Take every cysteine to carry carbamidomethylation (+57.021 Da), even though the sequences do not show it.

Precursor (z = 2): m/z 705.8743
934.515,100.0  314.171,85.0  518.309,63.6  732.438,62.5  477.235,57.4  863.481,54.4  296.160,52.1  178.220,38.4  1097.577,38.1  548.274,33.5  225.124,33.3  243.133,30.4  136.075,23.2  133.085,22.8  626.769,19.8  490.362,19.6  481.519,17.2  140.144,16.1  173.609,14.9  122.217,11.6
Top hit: [Formyl]-LTAYAMTIPFVR (0.90)
Mods: formylation on the N-terminus; Molecular formula: C66H103N15O17S; Source protein: Trifunctional enzyme subunit alpha, mitochondrial (HADHA, P40939); Measured neutral mass: 1409.734 Da; Order not shown by the fragments: L1-T2, T7-I8, P9-R12
Peak labels: {"y4": 518.309, "y6": 732.438, "y7": 863.481, "y8": 934.515, "y9": 1097.577, "b2": 243.133, "b3": 314.171, "b4": 477.235, "b5": 548.274, "b2-H2O": 225.124, "b3-H2O": 296.160, "imm Y": 136.075}

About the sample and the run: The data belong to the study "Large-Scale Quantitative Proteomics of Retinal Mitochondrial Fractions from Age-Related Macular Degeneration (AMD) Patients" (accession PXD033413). Derived from Homo sapiens. The sample: material: retinal pigment epithelium, organelle-enriched fraction; clinical group: early AMD (Minnesota Grading System stage 2). Digest: trypsin. Instrument of acquisition: Orbitrap Fusion Lumos.